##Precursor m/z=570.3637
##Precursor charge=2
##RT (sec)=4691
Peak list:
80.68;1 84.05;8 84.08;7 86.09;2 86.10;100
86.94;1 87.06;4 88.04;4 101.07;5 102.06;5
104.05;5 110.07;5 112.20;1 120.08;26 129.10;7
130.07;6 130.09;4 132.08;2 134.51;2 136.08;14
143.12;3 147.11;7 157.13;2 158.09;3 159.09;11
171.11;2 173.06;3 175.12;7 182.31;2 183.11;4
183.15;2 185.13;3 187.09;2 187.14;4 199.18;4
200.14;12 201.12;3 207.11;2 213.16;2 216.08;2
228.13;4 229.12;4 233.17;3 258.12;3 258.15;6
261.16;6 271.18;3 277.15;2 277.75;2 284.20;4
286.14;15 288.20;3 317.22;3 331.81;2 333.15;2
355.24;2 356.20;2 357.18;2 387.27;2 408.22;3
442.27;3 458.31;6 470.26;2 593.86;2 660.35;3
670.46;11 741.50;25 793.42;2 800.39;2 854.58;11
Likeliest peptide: DGLLAVIAVIR
ID confidence: near certain, 99%
Other contenders: none
Modified residues: none; Formula: C52H94N14O14; Theoretical neutral mass: 1138.7074 Da; Precursor error: +4.8 ppm; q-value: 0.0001; Observed mass: 1138.713 Da; Order taken from the database: D1-G2, V6-I7
Fragment ions:
* 86.10 = imm L/I
* 88.04 = a1
* 143.12 = GL-28 internal
* 157.13 = LA-28 internal
* 158.09 = y1-17
* 171.11 = GL internal
* 173.06 = b2
* 175.12 = y1
* 185.13 = LA internal
* 213.16 = VI internal
* 258.15 = a3
* 271.18 = y2-17
* 284.20 = GLL internal
* 286.14 = b3
* 288.20 = y2
* 355.24 = GLLA internal
* 387.27 = y3
* 458.31 = y4
* 470.26 = b5
* 670.46 = y6
* 741.50 = y7
* 854.58 = y8

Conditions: The enzyme used for digestion was trypsin. Fragmentation = HCD.